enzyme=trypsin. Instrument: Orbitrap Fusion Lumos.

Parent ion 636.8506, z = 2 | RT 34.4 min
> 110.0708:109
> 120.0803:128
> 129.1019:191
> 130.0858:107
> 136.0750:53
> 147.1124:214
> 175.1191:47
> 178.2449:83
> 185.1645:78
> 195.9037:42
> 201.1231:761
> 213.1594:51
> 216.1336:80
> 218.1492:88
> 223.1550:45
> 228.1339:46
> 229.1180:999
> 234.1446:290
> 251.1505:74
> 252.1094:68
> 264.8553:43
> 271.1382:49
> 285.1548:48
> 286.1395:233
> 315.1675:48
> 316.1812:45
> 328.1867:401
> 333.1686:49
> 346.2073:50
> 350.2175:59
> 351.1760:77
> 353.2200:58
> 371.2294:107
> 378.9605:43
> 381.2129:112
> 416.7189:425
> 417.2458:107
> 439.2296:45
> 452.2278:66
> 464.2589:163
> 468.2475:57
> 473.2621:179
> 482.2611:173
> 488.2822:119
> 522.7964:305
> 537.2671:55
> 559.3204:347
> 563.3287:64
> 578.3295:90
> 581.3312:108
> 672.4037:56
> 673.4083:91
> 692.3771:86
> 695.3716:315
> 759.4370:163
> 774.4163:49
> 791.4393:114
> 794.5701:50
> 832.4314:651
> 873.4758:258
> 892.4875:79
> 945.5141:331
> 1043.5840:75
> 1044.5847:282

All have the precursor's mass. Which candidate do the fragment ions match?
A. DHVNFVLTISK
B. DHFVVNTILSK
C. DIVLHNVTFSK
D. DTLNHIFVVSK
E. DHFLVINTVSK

Which one? C, DIVLHNVTFSK.

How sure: very high, 99%
Explained peaks: 110.0708 = Imm-H, 120.0803 = Imm-F, 129.1019 = y1-18, 130.0858 = y1-17, 147.1124 = y1, 185.1645 = internal IV-28, 201.1231 = a2, 213.1594 = internal IV, 216.1336 = y2-18, 223.1550 = internal LH-28, 229.1180 = b2, 234.1446 = y2, 251.1505 = internal LH, 252.1094 = internal HN, 315.1675 = internal NVT, 328.1867 = b3, 350.2175 = internal VLH, 351.1760 = internal HNV, 381.2129 = y3, 416.7189 = y7^2+, 452.2278 = internal HNVT, 464.2589 = internal VLHN, 473.2621 = y8^2+, 482.2611 = y4, 522.7964 = y9^2+, 578.3295 = b5, 581.3312 = y5, 692.3771 = b6, 695.3716 = y6, 774.4163 = b7-17, 791.4393 = b7, 832.4314 = y7, 892.4875 = b8, 945.5141 = y8, 1044.5847 = y9